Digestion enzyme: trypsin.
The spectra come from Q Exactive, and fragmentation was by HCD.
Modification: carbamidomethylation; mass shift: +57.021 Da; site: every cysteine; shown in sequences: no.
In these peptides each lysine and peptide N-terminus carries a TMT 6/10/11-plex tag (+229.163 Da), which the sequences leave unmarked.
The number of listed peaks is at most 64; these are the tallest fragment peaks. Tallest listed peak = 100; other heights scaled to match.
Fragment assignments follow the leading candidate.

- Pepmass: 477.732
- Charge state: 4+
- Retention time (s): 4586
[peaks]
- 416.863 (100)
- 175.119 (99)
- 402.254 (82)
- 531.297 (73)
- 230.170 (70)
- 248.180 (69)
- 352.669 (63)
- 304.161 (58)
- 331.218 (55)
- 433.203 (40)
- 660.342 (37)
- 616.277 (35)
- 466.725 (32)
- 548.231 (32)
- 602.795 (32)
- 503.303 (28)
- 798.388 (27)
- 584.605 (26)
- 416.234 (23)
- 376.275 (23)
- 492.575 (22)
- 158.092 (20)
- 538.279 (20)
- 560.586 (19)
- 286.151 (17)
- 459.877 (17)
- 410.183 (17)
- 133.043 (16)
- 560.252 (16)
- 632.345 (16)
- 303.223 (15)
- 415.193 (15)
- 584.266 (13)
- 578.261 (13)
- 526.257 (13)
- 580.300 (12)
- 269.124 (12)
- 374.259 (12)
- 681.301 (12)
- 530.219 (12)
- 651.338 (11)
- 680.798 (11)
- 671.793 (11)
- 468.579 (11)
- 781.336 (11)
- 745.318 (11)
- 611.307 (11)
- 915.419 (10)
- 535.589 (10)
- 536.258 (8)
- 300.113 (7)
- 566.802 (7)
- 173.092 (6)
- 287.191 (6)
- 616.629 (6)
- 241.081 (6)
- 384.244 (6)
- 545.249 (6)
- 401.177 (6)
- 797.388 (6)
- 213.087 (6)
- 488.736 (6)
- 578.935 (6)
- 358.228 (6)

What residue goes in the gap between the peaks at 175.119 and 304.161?
A difference of 129.042 is observed; it matches glutamate (E), residue mass 129.043.

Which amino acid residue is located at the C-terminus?
Arginine (R)

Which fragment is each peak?
y1+ = 175.119 | y2+ = 304.161 | y3+ = 433.203 | y4+ = 548.231 | y5++ = 352.669 | y6++ = 410.183 | y7++ = 466.725 | y9+++ = 416.863 | y10+++ = 459.877 | b1+ = 331.218 | b2+ = 402.254 | b3+ = 531.297 | b4+ = 660.342 | b6++ = 488.736 | b8++ = 602.795 | b10+++ = 492.575 | b11+++ = 535.589 | y1-NH3+ = 158.092 | y2-H2O+ = 286.151 | y3-H2O+ = 415.193 | y4-H2O+ = 530.219 | y6-H2O++ = 401.177 | y7-NH3+ = 915.419 | y8-NH3++ = 536.258 | y9-NH3++ = 616.277 | y10-NH3++ = 680.798 | y11-NH3++ = 745.318 | b2-H2O+ = 384.244 | a1+ = 303.223 | a2+ = 374.259 | a3+ = 503.303 | a4+ = 632.345 | int(CRLD) = 545.249 | immonium C(cam) = 133.043 | whole tag = 230.170 | y10-NH3++ isotope = 681.301

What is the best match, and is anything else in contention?
1) TAEECRLDRDEER [secure, 99%]

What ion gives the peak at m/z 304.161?
m/z 304.161: y2+, the last 2 residues (ER), charge 1+.

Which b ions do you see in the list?
b1, b2, b3, b4, b6, b8, b10 and b11.

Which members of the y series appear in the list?
y1, y2, y3, y4, y5, y6, y7, y9 and y10.